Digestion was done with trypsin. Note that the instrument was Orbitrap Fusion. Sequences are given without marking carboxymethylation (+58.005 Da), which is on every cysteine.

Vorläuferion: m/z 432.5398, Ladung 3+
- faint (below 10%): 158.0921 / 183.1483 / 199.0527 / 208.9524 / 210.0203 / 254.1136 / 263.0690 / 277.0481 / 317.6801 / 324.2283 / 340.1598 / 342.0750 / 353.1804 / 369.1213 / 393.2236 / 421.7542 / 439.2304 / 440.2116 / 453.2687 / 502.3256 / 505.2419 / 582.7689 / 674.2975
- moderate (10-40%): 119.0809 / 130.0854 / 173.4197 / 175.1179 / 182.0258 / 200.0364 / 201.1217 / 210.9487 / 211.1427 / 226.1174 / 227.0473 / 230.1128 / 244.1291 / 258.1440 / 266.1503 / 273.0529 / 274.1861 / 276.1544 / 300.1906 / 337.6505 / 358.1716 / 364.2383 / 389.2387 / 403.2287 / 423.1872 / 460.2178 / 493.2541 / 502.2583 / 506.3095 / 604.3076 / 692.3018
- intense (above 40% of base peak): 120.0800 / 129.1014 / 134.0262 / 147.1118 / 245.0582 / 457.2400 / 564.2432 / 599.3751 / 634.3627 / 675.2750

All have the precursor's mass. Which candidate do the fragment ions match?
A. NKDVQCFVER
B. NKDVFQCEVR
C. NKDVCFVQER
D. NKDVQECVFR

B
Number of matched b and y ions: 4 for A, 8 for B, 4 for C and 3 for D.

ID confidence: 99%
Annotation: {"120.0800": "immonium F", "158.0921": "y1-NH3", "175.1179": "y1", "226.1174": "b2-NH3", "274.1861": "y2", "337.6505": "y5-H2O++", "340.1598": "b3-H2O", "358.1716": "b3", "403.2287": "y3", "439.2304": "b4-H2O", "440.2116": "b4-NH3", "457.2400": "b4", "564.2432": "y4", "582.7689": "y9-NH3++", "604.3076": "b5", "674.2975": "y5-H2O", "675.2750": "y5-NH3", "692.3018": "y5"}